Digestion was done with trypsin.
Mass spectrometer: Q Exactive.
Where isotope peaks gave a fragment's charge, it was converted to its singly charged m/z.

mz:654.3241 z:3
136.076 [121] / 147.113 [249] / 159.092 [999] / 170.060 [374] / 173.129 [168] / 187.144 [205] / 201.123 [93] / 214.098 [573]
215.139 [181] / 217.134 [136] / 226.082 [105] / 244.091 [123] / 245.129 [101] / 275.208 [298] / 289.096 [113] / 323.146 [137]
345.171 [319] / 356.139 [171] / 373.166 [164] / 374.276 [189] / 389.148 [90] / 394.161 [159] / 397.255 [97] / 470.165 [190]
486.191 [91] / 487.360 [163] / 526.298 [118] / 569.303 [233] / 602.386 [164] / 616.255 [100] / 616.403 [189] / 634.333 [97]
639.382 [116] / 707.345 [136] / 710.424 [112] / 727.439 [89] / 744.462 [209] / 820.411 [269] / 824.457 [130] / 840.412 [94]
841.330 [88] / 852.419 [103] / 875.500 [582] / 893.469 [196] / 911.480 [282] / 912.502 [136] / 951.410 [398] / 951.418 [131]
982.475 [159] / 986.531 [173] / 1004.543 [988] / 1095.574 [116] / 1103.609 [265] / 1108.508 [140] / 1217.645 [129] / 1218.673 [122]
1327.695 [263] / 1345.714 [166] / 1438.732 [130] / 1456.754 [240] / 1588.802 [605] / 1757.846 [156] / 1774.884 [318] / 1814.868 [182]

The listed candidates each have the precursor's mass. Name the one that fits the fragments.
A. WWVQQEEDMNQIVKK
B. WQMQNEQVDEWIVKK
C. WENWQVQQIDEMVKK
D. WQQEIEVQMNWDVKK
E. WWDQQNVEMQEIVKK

E, that is, WWDQQNVEMQEIVKK.

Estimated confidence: 99%
Peak assignments: 147.113 (y1), 159.092 (Imm-W), 244.091 (DQ internal), 275.208 (y2), 345.171 (a2), 373.166 (b2), 374.276 (y3), 389.148 (EMQ internal), 486.191 (DQQN internal), 487.360 (y4), 616.255 (b4), 616.403 (y5), 727.439 (y6-NH3), 744.462 (y6), 841.330 (b6-NH3), 875.500 (y7), 986.531 (y8-H2O), 1004.543 (y8), 1103.609 (y9), 1217.645 (y10), 1327.695 (y11-H2O), 1345.714 (y11), 1456.754 (y12-NH3), 1588.802 (y13), 1757.846 (y14-NH3), 1774.884 (y14), 1814.868 (b14)